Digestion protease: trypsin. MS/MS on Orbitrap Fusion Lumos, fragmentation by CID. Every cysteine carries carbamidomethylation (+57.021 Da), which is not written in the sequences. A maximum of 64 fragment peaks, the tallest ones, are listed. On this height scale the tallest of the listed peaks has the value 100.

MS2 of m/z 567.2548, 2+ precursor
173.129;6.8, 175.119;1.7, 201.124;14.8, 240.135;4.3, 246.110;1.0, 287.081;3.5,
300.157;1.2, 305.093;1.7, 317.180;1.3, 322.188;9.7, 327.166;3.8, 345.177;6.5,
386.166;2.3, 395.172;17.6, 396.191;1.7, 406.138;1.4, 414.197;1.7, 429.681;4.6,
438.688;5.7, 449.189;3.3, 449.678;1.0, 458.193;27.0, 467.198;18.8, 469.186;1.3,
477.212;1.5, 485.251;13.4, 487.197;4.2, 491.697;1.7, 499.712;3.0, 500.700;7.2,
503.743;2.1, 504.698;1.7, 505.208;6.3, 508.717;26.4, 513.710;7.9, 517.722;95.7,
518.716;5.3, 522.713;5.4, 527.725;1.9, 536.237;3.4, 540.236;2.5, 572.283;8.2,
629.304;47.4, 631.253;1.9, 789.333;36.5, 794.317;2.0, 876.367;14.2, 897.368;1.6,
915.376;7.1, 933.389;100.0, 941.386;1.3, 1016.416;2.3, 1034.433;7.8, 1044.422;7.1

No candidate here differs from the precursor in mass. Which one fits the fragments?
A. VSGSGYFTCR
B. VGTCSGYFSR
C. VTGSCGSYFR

C.

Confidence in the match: 99%
Fragment annotation: {"y8+": 933.389, "y9++": 517.722, "y5+": 629.304, "y6+": 789.333, "y8-H2O++": 458.193, "y9-H2O++": 508.717, "y8++": 467.198, "y6++": 395.172, "b2+": 201.124, "y7+": 876.367, "y3+": 485.251, "y2+": 322.188, "y4+": 572.283, "y9+": 1034.433, "y8-H2O+": 915.376, "a2+": 173.129, "b4+": 345.177, "b5+": 505.208, "y7++": 438.688, "y7-H2O++": 429.681, "b3-H2O+": 240.135, "b5-H2O+": 487.197, "b4-H2O+": 327.166, "int GSC-H2O": 287.081, "y6-H2O++": 386.166, "b8-H2O+": 794.317, "b7-H2O+": 631.253, "y1+": 175.119, "int GSC": 305.093, "a5+": 477.212, "int TGSC": 406.138, "b9-H2O+": 941.386, "a4+": 317.180, "int TGS": 246.110}